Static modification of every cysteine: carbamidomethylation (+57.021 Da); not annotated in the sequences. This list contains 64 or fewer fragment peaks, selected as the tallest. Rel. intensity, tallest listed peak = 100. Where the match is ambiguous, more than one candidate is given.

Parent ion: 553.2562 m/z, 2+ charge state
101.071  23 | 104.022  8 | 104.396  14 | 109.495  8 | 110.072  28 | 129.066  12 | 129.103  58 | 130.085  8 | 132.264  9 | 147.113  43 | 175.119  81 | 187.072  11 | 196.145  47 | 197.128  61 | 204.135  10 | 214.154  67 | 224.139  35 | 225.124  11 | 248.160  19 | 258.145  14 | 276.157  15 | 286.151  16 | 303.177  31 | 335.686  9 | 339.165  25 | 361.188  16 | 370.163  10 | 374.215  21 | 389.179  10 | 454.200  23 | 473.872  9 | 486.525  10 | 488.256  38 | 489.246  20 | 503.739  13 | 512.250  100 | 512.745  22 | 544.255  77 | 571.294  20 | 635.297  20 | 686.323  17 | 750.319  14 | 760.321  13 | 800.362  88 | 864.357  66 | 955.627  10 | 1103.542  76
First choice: QLNDM[Oxidation]NAQR
Certainty: 99%
Competing matches: n/a
Mods: oxidation on M5; Molecular formula: C42H72N16O17S; Precursor mass error: -0.3 ppm; Matched intensity: 48%; Bonds covered: 7 of 8; Order not shown by the fragments: Q1-L2
Labelled peaks:
101.071  23 [a1] | 104.022  8 [n/a] | 104.396  14 [n/a] | 109.495  8 [n/a] | 110.072  28 [n/a] | 129.066  12 [n/a] | 129.103  58 [n/a] | 130.085  8 [n/a] | 132.264  9 [n/a] | 147.113  43 [n/a] | 175.119  81 [y1] | 187.072  11 [n/a] | 196.145  47 [n/a] | 197.128  61 [n/a] | 204.135  10 [n/a] | 214.154  67 [a2] | 224.139  35 [b2-H2O] | 225.124  11 [b2-NH3] | 248.160  19 [n/a] | 258.145  14 [n/a] | 276.157  15 [n/a] | 286.151  16 [y2-NH3] | 303.177  31 [y2] | 335.686  9 [n/a] | 339.165  25 [b3-NH3] | 361.188  16 [n/a] | 370.163  10 [n/a] | 374.215  21 [y3] | 389.179  10 [n/a] | 454.200  23 [n/a] | 473.872  9 [n/a] | 486.525  10 [n/a] | 488.256  38 [y4] | 489.246  20 [n/a] | 503.739  13 [n/a] | 512.250  100 [n/a] | 512.745  22 [n/a] | 544.255  77 [prec-H2O++] | 571.294  20 [y5-CH4SO] | 635.297  20 [y5] | 686.323  17 [y6-CH4SO] | 750.319  14 [y6] | 760.321  13 [n/a] | 800.362  88 [y7-CH4SO] | 864.357  66 [y7] | 955.627  10 [n/a] | 1103.542  76 [n/a]

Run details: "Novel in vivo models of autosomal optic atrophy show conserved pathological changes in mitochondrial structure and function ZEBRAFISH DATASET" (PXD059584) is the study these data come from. The sample was prepared from Danio rerio. Conditions of this sample: material: larval heads. Enzymatic digestion was performed using trypsin. MS/MS acquired on Q Exactive. These are deconvoluted peaks, so an ion of higher charge, the precursor included, can appear at its 1+ m/z.